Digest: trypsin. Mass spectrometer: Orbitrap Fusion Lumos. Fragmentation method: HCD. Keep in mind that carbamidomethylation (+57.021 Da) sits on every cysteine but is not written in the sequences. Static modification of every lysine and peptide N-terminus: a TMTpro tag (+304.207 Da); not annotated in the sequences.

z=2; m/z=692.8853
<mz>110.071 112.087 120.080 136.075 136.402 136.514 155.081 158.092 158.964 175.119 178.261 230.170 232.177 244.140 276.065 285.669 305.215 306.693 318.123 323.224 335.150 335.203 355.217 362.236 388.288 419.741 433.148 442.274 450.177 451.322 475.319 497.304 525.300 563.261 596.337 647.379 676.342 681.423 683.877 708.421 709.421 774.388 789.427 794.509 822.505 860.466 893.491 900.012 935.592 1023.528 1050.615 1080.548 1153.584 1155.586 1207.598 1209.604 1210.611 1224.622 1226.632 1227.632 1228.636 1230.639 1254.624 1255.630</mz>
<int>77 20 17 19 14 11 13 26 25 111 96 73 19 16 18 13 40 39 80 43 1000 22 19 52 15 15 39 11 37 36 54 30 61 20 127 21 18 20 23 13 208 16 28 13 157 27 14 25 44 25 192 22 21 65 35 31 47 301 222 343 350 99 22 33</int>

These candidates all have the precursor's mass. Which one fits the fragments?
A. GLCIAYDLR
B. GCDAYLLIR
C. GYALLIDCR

Which one? C, GYALLIDCR.

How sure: very high
Assignments: 175.119 [y1 +R] | 335.150 [y2 +C] | 450.177 [y3 +D] | 563.261 [y4 +I] | 676.342 [y5 +L] | 789.427 [y6 +L] | 860.466 [y7 +A] | 1023.528 [y8 +Y] | 362.236 [b1 +G] | 525.300 [b2 +Y] | 596.337 [b3 +A] | 709.421 [b4 +L] | 822.505 [b5 +L] | 935.592 [b6 +I] | 1050.615 [b7 +D] | 158.092 [y1-NH3] | 318.123 [y2-NH3] | 433.148 [y3-NH3] | 497.304 [a2] | 681.423 [a4] | 794.509 [a5] | 683.877 [prec-H2O++] | 276.065 [internal-DC] | 112.087 [imm(R-NH3)] | 136.075 [imm(Y)] | 305.215 [whole tag]